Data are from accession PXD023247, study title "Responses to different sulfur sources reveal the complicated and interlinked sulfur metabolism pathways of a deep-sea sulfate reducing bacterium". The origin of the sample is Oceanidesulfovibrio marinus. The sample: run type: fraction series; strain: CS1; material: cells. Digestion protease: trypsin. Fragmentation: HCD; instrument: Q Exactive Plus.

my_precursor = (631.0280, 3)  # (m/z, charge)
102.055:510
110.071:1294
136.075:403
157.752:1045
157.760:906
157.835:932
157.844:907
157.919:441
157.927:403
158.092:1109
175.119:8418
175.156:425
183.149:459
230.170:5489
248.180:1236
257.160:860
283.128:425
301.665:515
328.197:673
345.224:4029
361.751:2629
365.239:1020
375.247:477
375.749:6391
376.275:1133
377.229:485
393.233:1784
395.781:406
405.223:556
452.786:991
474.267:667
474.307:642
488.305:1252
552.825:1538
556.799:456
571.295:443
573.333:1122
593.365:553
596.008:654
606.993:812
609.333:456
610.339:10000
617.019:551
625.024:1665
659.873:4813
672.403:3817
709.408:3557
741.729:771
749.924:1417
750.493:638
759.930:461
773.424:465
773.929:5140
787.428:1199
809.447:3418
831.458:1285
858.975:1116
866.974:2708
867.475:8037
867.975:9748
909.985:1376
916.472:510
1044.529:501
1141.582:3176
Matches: {"[TMT6plex]-YK[TMT6plex]PGAEDVVEAVR": "very strong, 99%"}
Molecular formula: C79[13C]8H141N19[15N]2O25; Calculated monoisotopic mass: 1890.0617 Da; Error: +0.3 ppm; Bonds covered: 12 of 12; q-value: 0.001; Cleavage: one end was not made by the enzyme; Order not fixed by the main ion series: none
Explained peaks: immonium E (102.06), immonium Y (136.08), y1-NH3 (158.09), y1 (175.12), intact tag (230.17), y2-NH3 (257.16), y3-NH3 (328.20), y3 (345.22), a1 (365.24), b2 2+ (375.75), b1 (393.23), b4 2+ (452.79), y4 (474.27), b5 2+ (488.31), b6 2+ (552.83), y11 2+ (571.30), y5 (573.33), b7 2+ (610.34), parent-H2O 3+ (625.02), b8 2+ (659.87), y6 (672.40), b9 2+ (709.41), y12 2+ (749.92), b2 (750.49), b10 2+ (773.93), y7 (787.43), b11 2+ (809.45), b12 2+ (858.98), y8 (916.47), y10 (1044.53), y11 (1141.58)